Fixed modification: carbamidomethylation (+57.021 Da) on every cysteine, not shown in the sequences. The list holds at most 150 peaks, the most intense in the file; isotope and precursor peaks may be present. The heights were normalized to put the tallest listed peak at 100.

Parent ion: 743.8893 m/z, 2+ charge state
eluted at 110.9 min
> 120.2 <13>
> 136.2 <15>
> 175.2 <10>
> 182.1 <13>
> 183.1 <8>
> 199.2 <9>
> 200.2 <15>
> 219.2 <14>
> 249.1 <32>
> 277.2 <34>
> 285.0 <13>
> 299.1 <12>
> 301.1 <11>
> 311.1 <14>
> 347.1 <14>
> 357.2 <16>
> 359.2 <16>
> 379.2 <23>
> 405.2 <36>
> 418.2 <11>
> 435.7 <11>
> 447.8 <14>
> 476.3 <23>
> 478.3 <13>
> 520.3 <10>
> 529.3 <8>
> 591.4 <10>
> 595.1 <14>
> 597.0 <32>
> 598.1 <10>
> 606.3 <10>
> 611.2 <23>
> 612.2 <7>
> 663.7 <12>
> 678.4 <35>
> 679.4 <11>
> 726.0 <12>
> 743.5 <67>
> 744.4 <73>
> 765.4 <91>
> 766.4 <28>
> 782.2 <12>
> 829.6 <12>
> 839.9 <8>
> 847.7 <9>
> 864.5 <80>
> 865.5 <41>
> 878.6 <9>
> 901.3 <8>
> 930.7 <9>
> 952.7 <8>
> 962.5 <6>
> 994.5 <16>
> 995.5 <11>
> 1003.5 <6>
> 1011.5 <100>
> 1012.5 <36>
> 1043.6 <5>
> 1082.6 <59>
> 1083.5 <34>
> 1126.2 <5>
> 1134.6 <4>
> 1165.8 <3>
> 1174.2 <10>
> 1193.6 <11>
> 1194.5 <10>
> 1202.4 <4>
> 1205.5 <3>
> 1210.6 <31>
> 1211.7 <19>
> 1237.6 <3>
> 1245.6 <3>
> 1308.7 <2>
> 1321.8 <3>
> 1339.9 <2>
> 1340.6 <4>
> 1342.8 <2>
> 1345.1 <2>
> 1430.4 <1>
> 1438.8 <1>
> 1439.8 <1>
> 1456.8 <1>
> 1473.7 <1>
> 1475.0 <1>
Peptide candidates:
1. FEQAFVSSLVFGR 99%
Modified residues: none
Precursor error: +1.6 ppm
Cleavages seen: 10 of 12
Measured neutral mass: 1485.764 Da
Residues the ladder does not order: F1-E2, F11-G12
What each peak is: 175.2 (y1), 249.1 (a2), 277.2 (b2), 379.2 (y3), 405.2 (b3), 476.3 (b4), 478.3 (y4), 591.4 (y5), 606.3 (b5-NH3), 678.4 (y6), 679.4 (y6 iso1), 765.4 (y7), 766.4 (y7 iso1), 864.5 (y8), 865.5 (y8 iso1), 994.5 (y9-NH3), 995.5 (y9-NH3 iso1), 1011.5 (y9), 1012.5 (y9 iso1), 1082.6 (y10), 1083.5 (y10 iso1), 1193.6 (y11-NH3), 1194.5 (y11-NH3 iso1), 1210.6 (y11), 1211.7 (y11 iso1), 1237.6 (b11-H2O), 1321.8 (y12-H2O)

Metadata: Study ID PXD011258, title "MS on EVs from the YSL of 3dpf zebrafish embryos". The sample originates from Danio rerio. Embryos dissociated with collagenase I; exosomes isolated from supernatant by ultracentrifugation; GFP-trap enrichment; nanoLC C18 100 min gradient on Orbitrap Fusion, HCD with ion trap MS2. Experimental condition: material: extracellular vesicles. Peptides were generated by digestion with trypsin. Run on LTQ Orbitrap, fragmented with HCD. Fragment tolerance: 0.5 m/z.